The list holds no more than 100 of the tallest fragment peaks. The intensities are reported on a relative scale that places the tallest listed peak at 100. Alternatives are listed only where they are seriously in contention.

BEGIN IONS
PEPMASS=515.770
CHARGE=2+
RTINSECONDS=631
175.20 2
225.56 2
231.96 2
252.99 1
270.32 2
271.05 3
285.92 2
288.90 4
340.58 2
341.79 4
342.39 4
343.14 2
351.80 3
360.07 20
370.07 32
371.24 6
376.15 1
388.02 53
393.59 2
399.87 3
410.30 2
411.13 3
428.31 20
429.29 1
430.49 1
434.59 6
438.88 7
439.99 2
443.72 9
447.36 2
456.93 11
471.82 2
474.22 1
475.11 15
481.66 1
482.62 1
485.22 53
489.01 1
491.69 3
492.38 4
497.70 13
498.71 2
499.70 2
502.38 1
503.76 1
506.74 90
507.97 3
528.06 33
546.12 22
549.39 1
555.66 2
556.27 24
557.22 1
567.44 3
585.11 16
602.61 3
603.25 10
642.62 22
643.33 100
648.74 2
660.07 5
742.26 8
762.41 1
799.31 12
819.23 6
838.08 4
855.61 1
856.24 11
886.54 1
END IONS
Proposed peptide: SGSGVSAGGPVR
Chance of being right: 99%
Close rivals: nothing close
Modified residues: none; Molecular formula: C41H71N15O16; Matched intensity: 81%; Protein: Small ribosomal subunit protein uS5 (rpsE, A0A2T5IP79); Species: Trichococcus patagoniensis; Measured neutral mass: 1029.525 Da
Fragment assignments:
175.20  y1
231.96  b3
271.05  b4-H2O
288.90  b4
360.07  a5
370.07  b5-H2O
388.02  b5
410.30  y4-H2O
411.13  y4-NH3
428.31  y4
429.29  y4 isotope
443.72  y10^2+
456.93  b6-H2O
475.11  b6
485.22  y5
506.74  prec-H2O^2+
528.06  b7-H2O
546.12  b7
556.27  y6
557.22  y6 isotope
585.11  b8-H2O
603.25  b8
643.33  y7
660.07  b9
742.26  y8
799.31  y9
856.24  b11

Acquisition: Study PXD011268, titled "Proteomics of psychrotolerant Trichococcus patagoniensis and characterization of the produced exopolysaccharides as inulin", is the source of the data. Derived from Trichococcus patagoniensis. Sample details: strain: DSM 18806T; material: cells; treatment: growth at 0 °C; extract: French press lysate, in-gel tryptic digest; fraction: gel slice d. Proteins were subjected to digestion with trypsin. The mass spectrometer used was LTQ Orbitrap, with CID as the fragmentation method. The fragment scans are low resolution (about ±0.5 m/z).